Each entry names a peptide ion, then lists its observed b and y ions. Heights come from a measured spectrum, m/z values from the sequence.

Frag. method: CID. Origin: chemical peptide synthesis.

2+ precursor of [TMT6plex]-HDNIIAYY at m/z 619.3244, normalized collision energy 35
345.145	170	y2
355.195	70	b4++
411.737	190	b5++
416.182	50	y3
447.256	999	b6++
529.266	420	y4
596.299	30	b3
709.383	100	b4
822.467	230	b5
893.504	450	b6
1056.568	20	b7

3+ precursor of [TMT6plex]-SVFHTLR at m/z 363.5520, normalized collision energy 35
175.119	90	y1
195.129	20	y3++
263.658	410	y4++
288.203	140	y2
317.202	30	b1
337.193	140	y5++
350.703	360	b4++
386.727	30	y6++
389.251	999	y3
401.226	170	b5++
416.271	500	b2
457.768	60	b6++
526.310	290	y4
563.339	819	b3
673.378	10	y5

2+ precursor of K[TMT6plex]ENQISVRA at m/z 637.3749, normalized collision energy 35
345.224	46	y3
365.208	46	b4++
421.750	23	b5++
432.257	70	y4
465.266	46	b6++
487.308	349	b2
514.801	70	b7++
545.341	70	y5
592.851	999	b8++
601.351	116	b3
673.399	46	y6
729.409	163	b4
787.442	302	y7
842.493	232	b5
929.525	70	b6
1028.594	70	b7

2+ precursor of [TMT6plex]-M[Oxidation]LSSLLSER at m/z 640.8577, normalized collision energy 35
252.642	10	y4++
304.162	40	y2
377.206	170	b1
391.194	70	y3
490.290	90	b2
504.278	70	y4
577.322	999	b3
617.362	130	y5
664.354	60	b4
704.394	200	y6
777.438	190	b5
791.426	310	y7
890.522	310	b6
904.510	420	y8
977.554	80	b7
1106.596	220	b8

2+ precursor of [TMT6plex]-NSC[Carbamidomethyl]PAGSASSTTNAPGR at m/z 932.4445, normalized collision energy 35
329.193	110	y3
344.213	140	b1
400.230	50	y4
431.245	120	b2
514.273	40	y5
553.265	10	y12++
591.276	340	b3
615.321	50	y6
688.329	40	b4
716.369	60	y7
717.326	20	y15++
759.366	170	b5
760.842	20	y16++
803.401	80	y8
816.387	90	b6
890.433	150	y9
903.419	150	b7
961.470	120	y10
974.456	110	b8
1048.502	120	y11
1061.488	80	b9
1105.523	270	y12
1148.520	50	b10
1176.560	60	y13
1249.568	60	b11
1273.613	999	y14
1350.616	30	b12
1433.644	150	y15
1464.659	130	b13
1520.676	190	y16
1535.696	240	b14
1689.770	70	b16

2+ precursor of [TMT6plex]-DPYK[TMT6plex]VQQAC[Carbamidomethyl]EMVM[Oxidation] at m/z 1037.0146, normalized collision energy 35
345.197	114	b1
659.382	51	b7++
694.901	63	b8++
774.916	89	b9++
839.437	417	b10++
864.920	13	y12++
904.957	746	b11++
954.492	999	b12++
962.571	89	b4
1012.390	13	y8
1061.640	63	b5
1189.698	51	b6
1317.757	51	b7
1388.794	38	b8
1677.867	13	b10
1728.832	101	y12

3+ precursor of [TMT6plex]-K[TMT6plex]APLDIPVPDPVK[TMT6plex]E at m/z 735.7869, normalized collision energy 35
329.736	20	b2++
351.223	80	y4++
378.263	10	b3++
408.737	20	y5++
434.805	40	b4++
457.263	170	y6++
492.318	999	b5++
505.318	80	y2
506.797	20	y7++
548.860	400	b6++
555.324	50	y8++
587.428	20	b1
597.387	400	b7++
604.387	20	y3
611.866	10	y9++
646.921	889	b8++
658.465	30	b2
695.447	10	b9++
701.440	639	y4
752.961	270	b10++
816.466	30	y5
868.602	10	b4
913.519	569	y6
983.629	90	b5
1012.588	30	y7
1096.713	200	b6
1109.640	220	y8
1222.724	100	y9
1292.834	90	b8

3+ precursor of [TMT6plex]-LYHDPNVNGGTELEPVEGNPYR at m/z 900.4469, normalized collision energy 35
343.254	20	b1
379.705	30	b4++
435.235	70	y3
466.235	30	y8++
485.253	80	b6++
506.318	30	b2
530.757	20	y9++
534.787	100	b7++
549.278	10	y4
587.299	20	y10++
591.809	150	b8++
606.299	140	y5
620.320	70	b9++
643.377	80	b3
648.830	60	b10++
699.354	90	b11++
702.344	50	y12++
730.854	30	y13++
735.342	120	y6
758.403	260	b4
759.365	70	y14++
763.875	300	b12++
816.387	10	y15++
820.418	350	b13++
834.410	100	y7
855.456	30	b5
865.921	70	y16++
884.939	889	b14++
922.942	20	y17++
931.463	999	y8
933.465	70	b15++
969.499	20	b6
971.469	120	y18++
982.999	90	b16++
1028.982	20	y19++
1047.521	100	b17++
1060.506	340	y9
1068.568	100	b7
1076.031	10	b18++
1097.512	20	y20++
1133.053	120	b19++
1173.590	230	y10
1182.610	40	b8
1239.632	40	b9
1263.111	80	b21++
1296.653	10	b10
1302.632	70	y11
1397.701	10	b11
1403.680	30	y12
1460.702	40	y13
1517.723	70	y14
1631.766	40	y15
1768.870	40	b14

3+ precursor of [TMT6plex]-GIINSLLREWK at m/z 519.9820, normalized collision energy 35
287.192	20	b1
333.192	380	y2
366.214	20	y5++
400.276	160	b2
422.756	20	y6++
462.235	50	y3
466.272	40	y7++
513.360	100	b3
548.856	170	b8++
579.835	20	y9++
613.377	999	b9++
618.336	60	y4
627.403	110	b4
636.377	20	y10++
706.417	460	b10++
714.435	200	b5
731.420	160	y5
827.519	40	b6
844.504	40	y6
931.536	30	y7
940.603	10	b7
1045.579	10	y8